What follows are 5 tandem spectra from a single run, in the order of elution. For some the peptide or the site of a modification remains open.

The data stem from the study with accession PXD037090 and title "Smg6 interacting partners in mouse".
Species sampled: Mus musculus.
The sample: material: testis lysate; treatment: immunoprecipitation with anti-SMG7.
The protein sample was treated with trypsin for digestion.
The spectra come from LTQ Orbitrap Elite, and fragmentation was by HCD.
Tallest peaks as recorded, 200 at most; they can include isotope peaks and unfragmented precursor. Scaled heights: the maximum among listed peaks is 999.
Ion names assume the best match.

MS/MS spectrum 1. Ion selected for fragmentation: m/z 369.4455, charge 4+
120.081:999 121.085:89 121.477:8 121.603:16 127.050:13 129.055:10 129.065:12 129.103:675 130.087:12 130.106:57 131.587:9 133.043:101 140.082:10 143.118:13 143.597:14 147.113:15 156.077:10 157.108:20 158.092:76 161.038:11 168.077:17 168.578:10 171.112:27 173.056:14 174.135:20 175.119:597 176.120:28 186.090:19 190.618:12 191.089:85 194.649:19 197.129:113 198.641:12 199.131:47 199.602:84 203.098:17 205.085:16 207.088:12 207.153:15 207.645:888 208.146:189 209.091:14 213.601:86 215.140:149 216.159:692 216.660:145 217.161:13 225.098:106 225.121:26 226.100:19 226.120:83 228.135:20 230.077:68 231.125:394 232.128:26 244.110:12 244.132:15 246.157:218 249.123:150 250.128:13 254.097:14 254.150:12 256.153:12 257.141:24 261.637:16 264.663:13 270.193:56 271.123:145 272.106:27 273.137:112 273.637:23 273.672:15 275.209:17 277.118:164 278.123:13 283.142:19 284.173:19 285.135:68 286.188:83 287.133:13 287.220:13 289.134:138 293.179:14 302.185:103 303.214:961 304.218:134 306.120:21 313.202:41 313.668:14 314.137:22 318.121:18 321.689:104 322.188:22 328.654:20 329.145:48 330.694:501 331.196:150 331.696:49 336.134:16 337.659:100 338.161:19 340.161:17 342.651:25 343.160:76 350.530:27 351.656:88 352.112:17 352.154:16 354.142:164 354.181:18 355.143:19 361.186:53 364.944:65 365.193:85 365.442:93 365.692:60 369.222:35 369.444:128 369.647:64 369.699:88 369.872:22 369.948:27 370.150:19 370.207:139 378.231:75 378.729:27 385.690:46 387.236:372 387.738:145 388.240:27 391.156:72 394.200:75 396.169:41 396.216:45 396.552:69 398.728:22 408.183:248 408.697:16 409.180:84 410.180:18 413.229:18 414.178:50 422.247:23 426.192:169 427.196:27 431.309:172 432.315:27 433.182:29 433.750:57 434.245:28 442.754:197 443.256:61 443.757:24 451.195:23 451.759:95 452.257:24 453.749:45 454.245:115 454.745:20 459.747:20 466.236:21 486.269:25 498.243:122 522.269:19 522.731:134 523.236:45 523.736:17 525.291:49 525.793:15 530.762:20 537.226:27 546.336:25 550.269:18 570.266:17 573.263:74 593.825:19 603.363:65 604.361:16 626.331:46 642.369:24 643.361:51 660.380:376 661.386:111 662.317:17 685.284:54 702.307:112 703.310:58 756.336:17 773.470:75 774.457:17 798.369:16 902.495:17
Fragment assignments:
ion	m/z
y1 +R	175.119
y2 +A	246.157
y3 +D	361.186
y4 +H	498.243
y7^2 +GLK	398.728
b2 +HS	225.098
b3 +E	354.142
b4 +P	451.195
b5 +V	550.269
y1-H2O	157.108
y1-NH3	158.092
y8-H2O^2	453.749
y8-NH3^2	454.245
b2-H2O	207.088
b3-H2O	336.134
b4-H2O	433.182
a5	522.269
b2 M+1	226.100
b3 M+1	355.143
y8-NH3^2 M+1	454.745
Sequences that fit:
- HSEPVQGLKHDAR at M+1: 90%
PTMs: none; Cleavages seen: 9 of 12; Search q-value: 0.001

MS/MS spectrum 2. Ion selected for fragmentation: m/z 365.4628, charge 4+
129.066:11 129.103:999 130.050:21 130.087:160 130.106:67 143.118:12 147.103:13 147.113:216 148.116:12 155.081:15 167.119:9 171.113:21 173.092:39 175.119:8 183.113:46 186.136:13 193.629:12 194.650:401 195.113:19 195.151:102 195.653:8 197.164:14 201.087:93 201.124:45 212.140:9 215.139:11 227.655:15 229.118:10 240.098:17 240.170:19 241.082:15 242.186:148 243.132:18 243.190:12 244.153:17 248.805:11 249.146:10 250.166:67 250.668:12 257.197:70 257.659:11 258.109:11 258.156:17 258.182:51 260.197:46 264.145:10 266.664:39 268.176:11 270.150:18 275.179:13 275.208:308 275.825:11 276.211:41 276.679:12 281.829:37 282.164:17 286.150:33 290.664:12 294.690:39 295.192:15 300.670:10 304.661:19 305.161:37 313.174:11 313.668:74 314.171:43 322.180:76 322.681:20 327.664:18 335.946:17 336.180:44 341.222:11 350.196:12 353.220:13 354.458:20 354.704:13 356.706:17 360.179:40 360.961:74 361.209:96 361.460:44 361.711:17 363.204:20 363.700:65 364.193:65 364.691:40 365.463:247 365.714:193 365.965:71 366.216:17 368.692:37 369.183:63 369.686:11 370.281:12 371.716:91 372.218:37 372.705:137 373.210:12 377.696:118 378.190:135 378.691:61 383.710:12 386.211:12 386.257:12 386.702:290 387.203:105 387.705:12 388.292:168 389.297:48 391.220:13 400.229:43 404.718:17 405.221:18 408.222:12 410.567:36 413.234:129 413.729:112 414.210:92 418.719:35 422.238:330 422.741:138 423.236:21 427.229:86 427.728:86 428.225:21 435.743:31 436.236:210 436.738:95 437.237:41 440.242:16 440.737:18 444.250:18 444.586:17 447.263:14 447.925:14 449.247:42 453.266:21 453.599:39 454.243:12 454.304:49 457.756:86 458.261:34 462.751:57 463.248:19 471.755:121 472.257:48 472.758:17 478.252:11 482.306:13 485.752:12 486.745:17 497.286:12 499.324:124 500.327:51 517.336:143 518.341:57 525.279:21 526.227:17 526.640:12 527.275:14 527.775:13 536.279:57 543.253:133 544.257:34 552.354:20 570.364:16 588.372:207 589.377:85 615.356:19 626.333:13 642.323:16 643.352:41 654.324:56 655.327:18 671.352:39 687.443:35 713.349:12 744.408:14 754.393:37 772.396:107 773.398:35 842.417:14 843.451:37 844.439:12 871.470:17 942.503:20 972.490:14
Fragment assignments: nothing assigned
Sequences that fit: none found

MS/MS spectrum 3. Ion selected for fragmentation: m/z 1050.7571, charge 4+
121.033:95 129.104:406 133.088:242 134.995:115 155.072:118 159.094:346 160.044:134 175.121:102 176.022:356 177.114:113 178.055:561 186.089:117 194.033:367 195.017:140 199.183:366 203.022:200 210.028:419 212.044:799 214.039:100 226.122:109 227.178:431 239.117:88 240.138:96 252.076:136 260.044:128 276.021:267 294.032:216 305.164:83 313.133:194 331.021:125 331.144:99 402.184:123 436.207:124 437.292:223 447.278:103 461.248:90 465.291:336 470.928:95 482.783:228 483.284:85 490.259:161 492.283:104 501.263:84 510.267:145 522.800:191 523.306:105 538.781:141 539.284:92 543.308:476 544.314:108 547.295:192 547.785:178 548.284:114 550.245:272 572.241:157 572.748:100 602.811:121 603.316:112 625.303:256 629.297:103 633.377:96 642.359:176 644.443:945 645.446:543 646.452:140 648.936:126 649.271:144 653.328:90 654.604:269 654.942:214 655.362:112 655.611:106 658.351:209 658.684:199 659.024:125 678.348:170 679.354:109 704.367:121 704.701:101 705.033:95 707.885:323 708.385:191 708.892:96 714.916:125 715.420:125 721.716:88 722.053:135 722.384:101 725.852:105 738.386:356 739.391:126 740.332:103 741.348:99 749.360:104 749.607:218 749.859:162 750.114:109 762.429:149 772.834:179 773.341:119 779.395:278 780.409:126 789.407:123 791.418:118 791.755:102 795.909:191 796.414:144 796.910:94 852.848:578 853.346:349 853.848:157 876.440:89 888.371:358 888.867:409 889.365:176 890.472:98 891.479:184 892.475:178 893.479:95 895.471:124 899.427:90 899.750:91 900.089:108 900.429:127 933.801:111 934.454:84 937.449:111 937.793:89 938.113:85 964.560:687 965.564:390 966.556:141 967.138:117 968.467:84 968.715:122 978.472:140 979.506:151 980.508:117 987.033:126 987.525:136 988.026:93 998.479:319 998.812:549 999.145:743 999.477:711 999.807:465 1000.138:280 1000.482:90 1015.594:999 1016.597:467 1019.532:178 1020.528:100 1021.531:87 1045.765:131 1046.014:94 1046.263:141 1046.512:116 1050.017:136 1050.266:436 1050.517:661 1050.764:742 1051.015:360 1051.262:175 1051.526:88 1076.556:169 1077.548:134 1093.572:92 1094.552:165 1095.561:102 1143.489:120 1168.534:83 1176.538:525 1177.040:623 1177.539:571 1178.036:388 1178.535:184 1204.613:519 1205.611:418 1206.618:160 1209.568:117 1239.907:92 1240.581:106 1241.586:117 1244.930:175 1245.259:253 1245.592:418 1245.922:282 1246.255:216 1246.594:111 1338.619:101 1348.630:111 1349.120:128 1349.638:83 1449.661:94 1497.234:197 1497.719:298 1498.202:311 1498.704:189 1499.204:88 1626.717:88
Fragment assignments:
ion	m/z
y1 +R	175.121
y3 +TC(cam)	436.207
y4 +N	550.245
y5 +K	678.348
y6 +T	779.395
y8 +SL	979.506
y8^2	490.259
y9 +D	1094.552
y10 +D	1209.568
y11 +E	1338.619
y13 +C(cam)Q	1626.717
y19^2	1176.538
y20^2 +K	1240.581
y22^2 +SE	1348.630
y22^3	899.427
y25^2 +PSL	1497.234
y25^3	998.479
y32^3	1244.930
b2 +LL	227.178
b4 +TH	465.291
b6 +PA	633.377
b7 +E	762.429
b8 +E	891.479
b9 +Q	1019.532
b9^2	510.267
b10 +G	1076.556
b10^2	538.781
b11 +Q	1204.613
b11^2	602.811
y12-NH3	1449.661
b4-H2O	447.278
b9-H2O^2	501.263
a2	199.183
a4	437.292
p-NH3^4	1045.765
p^4	1050.017
int(C(cam)QL)	402.184
int(PSLSEK)	642.359
b10^2 M+1	539.284
b11^2 M+1	603.316
y5 M+1	679.354
b8 M+1	892.475
b8 M+2	893.479
y8 M+1	980.508
y25^3 M+1	998.812
y25^3 M+2	999.145
y25^3 M+3	999.477
b9 M+1	1020.528
b9 M+2	1021.531
p-NH3^4 M+1	1046.014
p-NH3^4 M+2	1046.263
p-NH3^4 M+3	1046.512
p^4 M+1	1050.266
p^4 M+2	1050.517
p^4 M+3	1050.764
y9 M+1	1095.561
y19^2 M+1	1177.040
y19^2 M+2	1177.539
y19^2 M+3	1178.036
b11 M+1	1205.611
b11 M+2	1206.618
y32^3 M+1	1245.259
y32^3 M+2	1245.592
y32^3 M+3	1245.922
y22^2 M+1	1349.120
Sequences that fit:
- LLTHPAEEQGQPSLSEKPQVC(cam)QLC(cam)QEDDSLTKNTC(cam)R at M+3: 90%
PTMs: carbamidomethylation on C21, carbamidomethylation on C24 and carbamidomethylation on C35; Cleavages seen: 21 of 35

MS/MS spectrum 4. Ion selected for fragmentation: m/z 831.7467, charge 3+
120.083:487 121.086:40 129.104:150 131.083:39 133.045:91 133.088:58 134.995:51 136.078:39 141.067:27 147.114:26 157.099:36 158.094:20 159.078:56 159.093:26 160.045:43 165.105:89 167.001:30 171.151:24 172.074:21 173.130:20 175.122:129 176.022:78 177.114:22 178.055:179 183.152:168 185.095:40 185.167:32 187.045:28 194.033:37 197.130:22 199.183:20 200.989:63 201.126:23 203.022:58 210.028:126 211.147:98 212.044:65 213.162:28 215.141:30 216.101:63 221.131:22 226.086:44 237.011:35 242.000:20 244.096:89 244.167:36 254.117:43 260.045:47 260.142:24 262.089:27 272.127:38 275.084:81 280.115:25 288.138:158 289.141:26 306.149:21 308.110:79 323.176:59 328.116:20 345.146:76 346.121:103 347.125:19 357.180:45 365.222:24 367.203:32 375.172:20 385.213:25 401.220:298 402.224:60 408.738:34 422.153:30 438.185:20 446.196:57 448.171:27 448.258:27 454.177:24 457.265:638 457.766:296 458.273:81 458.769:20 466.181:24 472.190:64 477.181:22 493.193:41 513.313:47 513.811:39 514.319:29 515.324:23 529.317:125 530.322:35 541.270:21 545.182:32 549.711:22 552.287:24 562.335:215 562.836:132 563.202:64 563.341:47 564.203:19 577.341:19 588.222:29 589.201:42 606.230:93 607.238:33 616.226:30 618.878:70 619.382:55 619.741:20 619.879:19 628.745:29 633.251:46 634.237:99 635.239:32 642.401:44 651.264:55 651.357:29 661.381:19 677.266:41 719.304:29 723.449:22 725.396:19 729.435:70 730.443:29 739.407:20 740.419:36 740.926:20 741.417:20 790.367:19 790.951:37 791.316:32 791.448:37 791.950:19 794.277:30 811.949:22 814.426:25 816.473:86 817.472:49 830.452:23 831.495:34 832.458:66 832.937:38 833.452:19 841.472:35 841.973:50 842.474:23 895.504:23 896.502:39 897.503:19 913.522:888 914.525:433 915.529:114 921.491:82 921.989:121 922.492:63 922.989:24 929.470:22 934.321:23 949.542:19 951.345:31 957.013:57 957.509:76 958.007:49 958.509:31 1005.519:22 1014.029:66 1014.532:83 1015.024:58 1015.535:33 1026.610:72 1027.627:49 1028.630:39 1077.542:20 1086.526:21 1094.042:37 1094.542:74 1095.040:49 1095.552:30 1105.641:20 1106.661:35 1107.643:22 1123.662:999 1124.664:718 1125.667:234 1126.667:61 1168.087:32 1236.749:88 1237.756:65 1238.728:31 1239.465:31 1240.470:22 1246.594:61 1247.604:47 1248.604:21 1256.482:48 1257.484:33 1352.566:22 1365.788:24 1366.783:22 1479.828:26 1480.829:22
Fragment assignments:
ion	m/z
y1 +R	175.122
y3 +PE	401.220
y4 +K	529.317
y5 +I	642.401
y6 +S	729.435
y6^2	365.222
y7 +S	816.473
y7^2	408.738
y8 +P	913.522
y8^2	457.265
y9 +L	1026.610
y10 +P	1123.662
y10^2	562.335
y11 +L	1236.749
y11^2	618.878
y12 +E	1365.788
y13 +N	1479.828
y13^2	740.419
y14^2 +T	790.951
y15^2 +T	841.472
y16^2 +C(cam)	921.491
y17^2 +A	957.013
y18^2 +N	1014.029
y19^2 +C(cam)	1094.042
b2 +GT	159.078
b3 +F	306.149
b4 +C(cam)	466.181
b6 +NA	651.264
b11	1256.482
y1-NH3	158.094
y8-H2O	895.504
y8-NH3	896.502
y8-H2O^2	448.258
y10-H2O	1105.641
y18-NH3^2	1005.519
b2-H2O	141.067
b3-H2O	288.138
b4-H2O	448.171
b5-NH3	563.202
b6-H2O	633.251
b6-NH3	634.237
b7-NH3	794.277
b11-NH3	1239.465
b20-NH3^2	1086.526
a2	131.083
a4	438.185
int(PS-CO)	157.099
int(SI-CO)	173.130
int(LP-CO)	183.152
int(PS)	185.095
int(SI)	201.126
int(LP)	211.147
int(TN)	216.101
int(NE-H2O)	226.086
int(NE)	244.096
int(PSS-H2O)	254.117
int(C(cam)T)	262.089
int(PSS)	272.127
int(C(cam)N)	275.084
int(FC(cam)-CO)	280.115
int(FC(cam))	308.110
int(TNE)	345.146
int(C(cam)NA)	346.121
int(NEL)	357.180
int(LPSS)	385.213
int(FC(cam)N)	422.153
int(TTNE)	446.196
int(C(cam)TTN)	477.181
int(FC(cam)NA)	493.193
int(PSSIK)	513.313
imm F	120.083
imm C(cam)	133.045
imm F M+1	121.086
b3-H2O M+1	289.141
int(C(cam)NA) M+1	347.125
y3 M+1	402.224
y8^2 M+1	457.766
int(PSSIK) M+1	514.319
y4 M+1	530.322
y10^2 M+1	562.836
y10^2 M+2	563.341
b5-NH3 M+1	564.203
y11^2 M+1	619.382
y11^2 M+2	619.879
b6-NH3 M+1	635.239
y6 M+1	730.443
y13^2 M+1	740.926
y14^2 M+1	791.448
y14^2 M+2	791.950
y7 M+1	817.472
y15^2 M+1	841.973
y15^2 M+2	842.474
y8-NH3 M+1	897.503
y8 M+1	914.525
y8 M+2	915.529
y16^2 M+1	921.989
y16^2 M+2	922.492
y16^2 M+3	922.989
y17^2 M+1	957.509
y17^2 M+2	958.007
y17^2 M+3	958.509
y18^2 M+1	1014.532
y19^2 M+1	1094.542
y19^2 M+2	1095.040
y10 M+1	1124.664
y10 M+2	1125.667
y10 M+3	1126.667
y11 M+1	1237.756
b11-NH3 M+1	1240.470
b11 M+1	1257.484
y12 M+1	1366.783
y13 M+1	1480.829
Sequences that fit:
- GTFC(cam)NAC(cam)TTNELPLPSSIKPER at M+1: 90%
PTMs: carbamidomethylation on C4 and carbamidomethylation on C7; Cleavages seen: 19 of 21; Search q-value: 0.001

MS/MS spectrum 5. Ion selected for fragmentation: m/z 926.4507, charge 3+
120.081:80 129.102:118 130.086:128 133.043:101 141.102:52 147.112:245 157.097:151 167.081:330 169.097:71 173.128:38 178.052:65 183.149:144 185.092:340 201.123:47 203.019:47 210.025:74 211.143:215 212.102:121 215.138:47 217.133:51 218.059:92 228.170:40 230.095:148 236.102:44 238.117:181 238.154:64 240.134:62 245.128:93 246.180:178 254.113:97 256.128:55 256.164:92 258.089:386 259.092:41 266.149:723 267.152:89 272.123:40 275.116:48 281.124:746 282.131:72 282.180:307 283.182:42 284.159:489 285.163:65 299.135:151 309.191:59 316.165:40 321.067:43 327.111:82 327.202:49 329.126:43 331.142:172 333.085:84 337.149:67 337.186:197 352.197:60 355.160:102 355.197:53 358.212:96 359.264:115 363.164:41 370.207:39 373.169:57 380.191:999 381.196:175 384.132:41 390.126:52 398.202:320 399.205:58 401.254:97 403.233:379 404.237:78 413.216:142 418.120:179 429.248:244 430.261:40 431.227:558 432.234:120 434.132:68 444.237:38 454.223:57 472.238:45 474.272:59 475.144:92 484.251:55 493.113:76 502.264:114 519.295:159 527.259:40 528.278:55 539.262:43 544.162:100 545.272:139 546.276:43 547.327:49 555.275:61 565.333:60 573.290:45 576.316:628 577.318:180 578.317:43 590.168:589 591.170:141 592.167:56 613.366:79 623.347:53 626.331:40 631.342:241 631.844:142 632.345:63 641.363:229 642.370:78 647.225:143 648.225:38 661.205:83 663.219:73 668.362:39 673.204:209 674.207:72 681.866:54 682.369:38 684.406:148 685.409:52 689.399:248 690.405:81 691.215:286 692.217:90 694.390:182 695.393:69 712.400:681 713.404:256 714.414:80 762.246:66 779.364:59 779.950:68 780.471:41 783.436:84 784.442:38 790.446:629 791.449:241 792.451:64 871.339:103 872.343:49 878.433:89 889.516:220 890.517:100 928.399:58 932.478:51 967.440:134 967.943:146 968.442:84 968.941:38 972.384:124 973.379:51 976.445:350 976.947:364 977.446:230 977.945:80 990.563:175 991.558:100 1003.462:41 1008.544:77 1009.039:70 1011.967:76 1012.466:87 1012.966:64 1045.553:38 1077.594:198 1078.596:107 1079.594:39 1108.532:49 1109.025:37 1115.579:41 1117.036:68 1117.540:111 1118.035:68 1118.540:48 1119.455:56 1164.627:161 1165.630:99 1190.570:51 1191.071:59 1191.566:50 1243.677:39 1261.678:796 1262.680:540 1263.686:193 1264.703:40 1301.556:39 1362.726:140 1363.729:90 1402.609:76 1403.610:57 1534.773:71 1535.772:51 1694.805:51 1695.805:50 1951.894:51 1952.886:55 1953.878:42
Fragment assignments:
ion	m/z
y1 +K	147.112
y2 +V	246.180
y3 +L	359.264
y4 +C(cam)	519.295
y5 +G	576.316
y6 +L	689.399
y7 +T	790.446
y8 +V	889.516
y9 +T	990.563
y10 +S	1077.594
y11 +S	1164.627
y12 +P	1261.678
y12^2	631.342
y13 +T	1362.726
y13^2	681.866
y15 +GD	1534.773
y16 +C(cam)	1694.805
y18 +PC(cam)	1951.894
y18^2	976.445
y19^2 +A	1011.967
y21^2 +PL	1117.036
y22^2 +F	1190.570
b2 +(carb)-AP	212.102
b3 +S	299.135
b4 +V	398.202
b5 +F	545.272
y1-H2O	129.102
y1-NH3	130.086
y2-H2O	228.170
y4-NH3	502.264
y12-H2O	1243.677
y18-H2O^2	967.440
b3-H2O	281.124
b4-H2O	380.191
b5-H2O	527.259
a4	370.207
int(AP-CO)	141.102
int(PS-CO)	157.097
int(PS-H2O)	167.081
int(AP)	169.097
int(TV-CO)	173.128
int(PL-CO)	183.149
int(PS)	185.092
int(TV)	201.123
int(PL)	211.143
int(TL)	215.138
int(FP-CO)	217.133
int(C(cam)G)	218.059
int(PC(cam)-CO)	230.095
int(FP)	245.128
int(PSS-H2O)	254.113
int(PC(cam))	258.089
int(PSV-H2O)	266.149
int(PSS)	272.123
int(PLA)	282.180
int(PSV)	284.159
int(C(cam)C(cam))	321.067
int(APC(cam))	329.126
int(LGC(cam))	331.142
int(C(cam)GD)	333.085
int(FPL)	358.212
int(TPSS)	373.169
int(PC(cam)C(cam))	418.120
int(FPLA)	429.248
int(PSVF)	431.227
int(C(cam)GDT)	434.132
int(PSSTV)	472.238
int(PC(cam)C(cam)G)	475.144
int(C(cam)C(cam)GD)	493.113
int(PSVFP)	528.278
int(PLAPC(cam))	539.262
int(PSSTVT)	573.290
int(PC(cam)C(cam)GD)	590.168
int(PSVFPL)	641.363
int(PC(cam)C(cam)GDT)	691.215
imm F	120.081
imm C(cam)	133.043
int(PC(cam)) M+1	259.092
int(PSV-H2O) M+1	267.152
int(PLA) M+1	283.182
int(PSV) M+1	285.163
b4-H2O M+1	381.196
b4 M+1	399.205
int(PSVF) M+1	432.234
b5 M+1	546.276
y5 M+1	577.318
y5 M+2	578.317
int(PC(cam)C(cam)GD) M+1	591.170
y12^2 M+1	631.844
y12^2 M+2	632.345
int(PSVFPL) M+1	642.370
y13^2 M+1	682.369
y6 M+1	690.405
int(PC(cam)C(cam)GDT) M+1	692.217
y7 M+1	791.449
y7 M+2	792.451
y8 M+1	890.517
y18-H2O^2 M+1	967.943
y18-H2O^2 M+2	968.442
y18-H2O^2 M+3	968.941
y18^2 M+1	976.947
y18^2 M+2	977.446
y18^2 M+3	977.945
y19^2 M+1	1012.466
y19^2 M+2	1012.966
y10 M+1	1078.596
y10 M+2	1079.594
y21^2 M+1	1117.540
y21^2 M+2	1118.035
y21^2 M+3	1118.540
y11 M+1	1165.630
y22^2 M+1	1191.071
y22^2 M+2	1191.566
y12 M+1	1262.680
y12 M+2	1263.686
y13 M+1	1363.729
y15 M+1	1535.772
y16 M+1	1695.805
y18 M+1	1952.886
y18 M+2	1953.878
Sequences that fit:
- (carb)-APSVFPLAPC(cam)C(cam)GDTPSSTVTLGC(cam)LVK: 85%
PTMs: carbamylation on the N-terminus, carbamidomethylation on C10, carbamidomethylation on C11 and carbamidomethylation on C23; Cleavages seen: 21 of 25; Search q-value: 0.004